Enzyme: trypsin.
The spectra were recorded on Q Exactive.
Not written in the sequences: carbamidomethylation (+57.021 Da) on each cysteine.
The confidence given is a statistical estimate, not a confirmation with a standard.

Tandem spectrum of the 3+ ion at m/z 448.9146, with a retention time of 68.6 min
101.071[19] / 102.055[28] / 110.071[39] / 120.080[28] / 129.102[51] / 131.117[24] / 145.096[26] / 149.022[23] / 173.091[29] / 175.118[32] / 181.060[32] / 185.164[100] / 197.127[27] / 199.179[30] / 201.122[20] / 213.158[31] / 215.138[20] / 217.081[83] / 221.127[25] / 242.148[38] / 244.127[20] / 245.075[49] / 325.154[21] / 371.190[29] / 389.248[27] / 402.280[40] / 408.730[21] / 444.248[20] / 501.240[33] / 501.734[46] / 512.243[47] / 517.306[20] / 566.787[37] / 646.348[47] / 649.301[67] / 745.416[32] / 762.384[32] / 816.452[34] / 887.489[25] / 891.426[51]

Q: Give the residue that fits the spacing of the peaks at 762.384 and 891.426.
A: The interval measures 129.042 and matches glutamate (E), residue mass 129.043.

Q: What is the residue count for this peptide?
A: Length: 11 residues.

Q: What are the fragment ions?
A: {"y1": 175.118, "y4": 512.243, "y5": 649.301, "y5(2+)": 325.154, "y6": 762.384, "y7": 891.426, "y9(2+)": 566.787, "b2": 213.158, "y8-H2O(2+)": 501.240, "y8-NH3(2+)": 501.734, "b7-NH3": 816.452, "b7-NH3(2+)": 408.730, "a2": 185.164, "int LQ": 242.148, "int LQE": 371.190, "Imm-Q": 101.071, "Imm-E": 102.055, "Imm-H": 110.071}

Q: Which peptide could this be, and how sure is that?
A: VLLQEIHSYSR
ID confidence: 99%
Looks chimeric with: DELTAAVEDVRK, 3+, precursor 449.24. Ions: b2 245.075, y3 402.280, y4 517.306, y5 646.348, y6 745.416, y8 887.489